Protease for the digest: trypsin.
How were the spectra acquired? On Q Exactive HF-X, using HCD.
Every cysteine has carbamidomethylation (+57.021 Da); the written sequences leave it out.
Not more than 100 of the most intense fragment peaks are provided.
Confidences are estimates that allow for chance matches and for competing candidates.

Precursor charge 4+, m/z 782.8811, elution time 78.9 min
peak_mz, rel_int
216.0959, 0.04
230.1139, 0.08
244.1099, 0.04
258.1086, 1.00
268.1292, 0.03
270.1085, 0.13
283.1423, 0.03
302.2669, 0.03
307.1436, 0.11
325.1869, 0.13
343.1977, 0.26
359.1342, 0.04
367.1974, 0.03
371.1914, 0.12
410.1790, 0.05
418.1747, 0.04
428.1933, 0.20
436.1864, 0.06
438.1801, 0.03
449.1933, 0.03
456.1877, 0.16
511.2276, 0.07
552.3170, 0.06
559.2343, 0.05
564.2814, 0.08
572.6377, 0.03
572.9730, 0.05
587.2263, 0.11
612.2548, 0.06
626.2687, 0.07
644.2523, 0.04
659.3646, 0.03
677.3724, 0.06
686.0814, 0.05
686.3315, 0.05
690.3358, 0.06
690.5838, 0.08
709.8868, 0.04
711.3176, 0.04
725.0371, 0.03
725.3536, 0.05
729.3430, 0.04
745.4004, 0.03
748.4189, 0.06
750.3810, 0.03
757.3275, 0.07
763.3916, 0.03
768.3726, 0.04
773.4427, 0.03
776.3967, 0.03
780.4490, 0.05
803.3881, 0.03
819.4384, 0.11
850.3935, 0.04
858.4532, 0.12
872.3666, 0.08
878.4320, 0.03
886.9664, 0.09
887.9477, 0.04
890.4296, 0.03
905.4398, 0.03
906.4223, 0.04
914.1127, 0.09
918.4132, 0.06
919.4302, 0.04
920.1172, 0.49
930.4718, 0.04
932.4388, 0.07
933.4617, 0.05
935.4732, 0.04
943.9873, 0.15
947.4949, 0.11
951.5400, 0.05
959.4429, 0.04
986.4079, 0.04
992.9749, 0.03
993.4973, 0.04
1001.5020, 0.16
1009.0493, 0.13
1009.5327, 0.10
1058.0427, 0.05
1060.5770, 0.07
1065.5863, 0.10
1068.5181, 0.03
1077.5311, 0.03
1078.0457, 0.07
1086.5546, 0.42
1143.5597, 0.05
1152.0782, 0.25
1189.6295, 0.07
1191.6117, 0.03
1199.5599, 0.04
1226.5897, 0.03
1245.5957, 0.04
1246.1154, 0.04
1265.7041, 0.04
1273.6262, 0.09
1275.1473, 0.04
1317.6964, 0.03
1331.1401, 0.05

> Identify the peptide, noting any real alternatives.
1. ADAIPDGWMGLDNGPEATKEIQAALKECK | 0.99

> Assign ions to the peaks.
230.1139 (a3) | 244.1099 (internal-GW) | 258.1086 (b3) | 270.1085 (internal-PDG) | 307.1436 (y2) | 343.1977 (a4) | 359.1342 (internal-DGW) | 371.1914 (b4) | 418.1747 (y3-H2O) | 436.1864 (y3) | 456.1877 (internal-PDGW) | 564.2814 (y4) | 572.6377 (y15+++) | 572.9730 (y15+++ isotope) | 587.2263 (internal-PDGWM) | 644.2523 (internal-PDGWMG) | 659.3646 (y11++) | 677.3724 (y5) | 709.8868 (y12++) | 745.4004 (y13++) | 819.4384 (y7) | 858.4532 (y15++) | 886.9664 (y16++) | 920.1172 (y25+++) | 930.4718 (y8-NH3) | 935.4732 (y17-NH3++) | 943.9873 (y17++) | 947.4949 (y8) | 992.9749 (y18-NH3++) | 1001.5020 (y18++) | 1058.0427 (y19++) | 1060.5770 (y9) | 1078.0457 (y20-NH3++) | 1086.5546 (y20++) | 1143.5597 (y21-NH3++) | 1152.0782 (y21++) | 1189.6295 (y10) | 1226.5897 (b24++) | 1273.6262 (y23++) | 1331.1401 (y24++)

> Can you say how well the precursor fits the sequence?
Calculated m/z 782.8811 implies an error of 0.0 ppm.

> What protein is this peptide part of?
Phosphoglycerate kinase (Esi_0151_0005, D8LFP9), residues 331 to 359.

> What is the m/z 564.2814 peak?
m/z 564.2814: y4, the last 4 residues (KECK), charge 1+.